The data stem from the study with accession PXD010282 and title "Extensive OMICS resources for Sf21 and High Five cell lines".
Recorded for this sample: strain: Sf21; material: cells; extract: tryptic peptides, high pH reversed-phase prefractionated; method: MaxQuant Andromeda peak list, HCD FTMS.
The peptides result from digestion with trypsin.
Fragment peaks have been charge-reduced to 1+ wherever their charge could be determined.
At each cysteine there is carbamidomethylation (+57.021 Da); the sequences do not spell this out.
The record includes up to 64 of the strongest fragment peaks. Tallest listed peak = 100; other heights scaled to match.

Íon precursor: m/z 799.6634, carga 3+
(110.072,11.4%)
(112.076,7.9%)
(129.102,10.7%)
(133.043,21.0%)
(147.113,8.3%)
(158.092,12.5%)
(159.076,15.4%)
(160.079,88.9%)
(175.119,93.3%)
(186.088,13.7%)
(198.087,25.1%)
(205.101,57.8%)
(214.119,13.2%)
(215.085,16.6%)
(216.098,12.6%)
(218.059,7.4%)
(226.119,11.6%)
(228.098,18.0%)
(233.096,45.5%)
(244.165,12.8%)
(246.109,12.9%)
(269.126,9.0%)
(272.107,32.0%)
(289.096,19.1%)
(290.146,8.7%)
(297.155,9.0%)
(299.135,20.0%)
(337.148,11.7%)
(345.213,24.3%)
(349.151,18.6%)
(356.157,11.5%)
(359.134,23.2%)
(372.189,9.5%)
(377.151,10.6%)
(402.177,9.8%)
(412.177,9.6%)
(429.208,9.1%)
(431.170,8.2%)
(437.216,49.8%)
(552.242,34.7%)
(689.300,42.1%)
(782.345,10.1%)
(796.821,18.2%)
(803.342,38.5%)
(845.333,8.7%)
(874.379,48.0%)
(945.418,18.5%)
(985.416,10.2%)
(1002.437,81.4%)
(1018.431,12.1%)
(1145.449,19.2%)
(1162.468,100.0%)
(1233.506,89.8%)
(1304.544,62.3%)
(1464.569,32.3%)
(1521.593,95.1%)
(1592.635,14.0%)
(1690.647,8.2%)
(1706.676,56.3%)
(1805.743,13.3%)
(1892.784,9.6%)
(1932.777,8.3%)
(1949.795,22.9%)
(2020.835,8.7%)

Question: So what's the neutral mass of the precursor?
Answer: 2395.968 Da, where the mass equals 3 times (m/z − 1.00728).

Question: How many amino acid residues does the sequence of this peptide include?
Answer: It contains 24 residues.

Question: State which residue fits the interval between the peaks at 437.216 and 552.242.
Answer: Peak-to-peak difference 115.026; matches aspartate (D), residue mass 115.027.

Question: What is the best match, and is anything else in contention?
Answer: MTGSAGSVNAGCAACGAANHDFDR
Estimated confidence: near certain
Other possibilities: n/a

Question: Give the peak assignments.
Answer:
ion	m/z
y1+	175.119
y2+	290.146
y3+	437.216
y4+	552.242
y5+	689.300
y6+	803.342
y6++	402.177
y7+	874.379
y8+	945.418
y9+	1002.437
y10+	1162.468
y11+	1233.506
y12+	1304.544
y13+	1464.569
y14+	1521.593
y15+	1592.635
y15++	796.821
y16+	1706.676
y17+	1805.743
y18+	1892.784
y19+	1949.795
y20+	2020.835
b2+	233.096
b4+	377.151
y1-NH3+	158.092
y9-NH3+	985.416
y10-NH3+	1145.449
y16-NH3++	845.333
y19-NH3+	1932.777
b2-H2O+	215.085
b3-H2O+	272.107
a2+	205.101
a4+	349.151
int TG	159.076
int NA	186.088
int GSA-H2O	198.087
int VN	214.119
int GSA	216.098
int GC	218.059
int TGS-H2O	228.098
int TGS	246.109
int AGC	289.096
int SVNA	372.189
imm(H)	110.072
imm(C(cam))	133.043

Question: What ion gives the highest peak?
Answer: The peak at m/z 1162.468 belongs to y10+, i.e. the last 10 residues (CGAANHDFDR), charge 1+.

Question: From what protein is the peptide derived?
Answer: Uncharacterized protein K02A2.6-like (LOC126910799, A0A9R0DNP2, Spodoptera frugiperda), residues 225 to 248; number of other genes with the same peptide: 4.

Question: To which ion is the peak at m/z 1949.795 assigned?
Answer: The peak at m/z 1949.795 belongs to y19+, i.e. the last 19 residues (GSVNAGCAACGAANHDFDR), charge 1+.